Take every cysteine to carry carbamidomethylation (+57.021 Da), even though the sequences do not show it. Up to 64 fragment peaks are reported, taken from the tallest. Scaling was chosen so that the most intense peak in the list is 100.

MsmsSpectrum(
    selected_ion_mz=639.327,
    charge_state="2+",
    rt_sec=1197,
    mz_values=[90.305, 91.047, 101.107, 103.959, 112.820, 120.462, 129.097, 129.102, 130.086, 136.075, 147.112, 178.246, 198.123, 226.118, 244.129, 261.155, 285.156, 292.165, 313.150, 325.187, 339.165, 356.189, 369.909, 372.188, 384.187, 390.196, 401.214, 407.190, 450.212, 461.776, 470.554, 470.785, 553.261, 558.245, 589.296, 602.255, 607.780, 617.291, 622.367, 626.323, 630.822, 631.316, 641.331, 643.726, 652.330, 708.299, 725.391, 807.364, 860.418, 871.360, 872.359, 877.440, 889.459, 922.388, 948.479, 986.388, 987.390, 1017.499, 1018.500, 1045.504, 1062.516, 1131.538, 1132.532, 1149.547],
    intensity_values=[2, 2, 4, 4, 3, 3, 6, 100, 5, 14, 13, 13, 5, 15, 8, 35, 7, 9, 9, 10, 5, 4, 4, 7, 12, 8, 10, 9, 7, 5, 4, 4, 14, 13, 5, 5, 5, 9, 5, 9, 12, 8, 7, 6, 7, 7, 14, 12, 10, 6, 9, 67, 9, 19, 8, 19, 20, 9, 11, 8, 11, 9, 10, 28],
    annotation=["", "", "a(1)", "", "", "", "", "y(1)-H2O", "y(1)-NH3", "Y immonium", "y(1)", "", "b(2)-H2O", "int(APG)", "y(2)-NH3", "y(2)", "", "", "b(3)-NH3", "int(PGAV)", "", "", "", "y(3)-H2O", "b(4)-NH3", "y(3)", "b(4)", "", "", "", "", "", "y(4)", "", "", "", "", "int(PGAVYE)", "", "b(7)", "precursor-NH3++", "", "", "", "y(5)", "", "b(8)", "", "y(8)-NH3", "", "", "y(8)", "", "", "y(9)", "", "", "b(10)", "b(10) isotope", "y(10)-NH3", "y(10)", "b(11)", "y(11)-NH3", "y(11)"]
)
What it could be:
* KSNAPGAVYENK | 0.99
Modifications: none
Molecular formula: C55H88N16O19
Intensity explained: 66%
Cleavages seen: 9 of 11
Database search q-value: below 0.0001
Residues whose order the peaks leave open: P5-A7

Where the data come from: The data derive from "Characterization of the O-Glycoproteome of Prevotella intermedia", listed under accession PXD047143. The sample comes from Prevotella intermedia ATCC 25611 = DSM 20706. Conditions of this sample: strain: ATCC 25611. Proteolysis was carried out with trypsin. The instrument in this experiment was Orbitrap Fusion Lumos.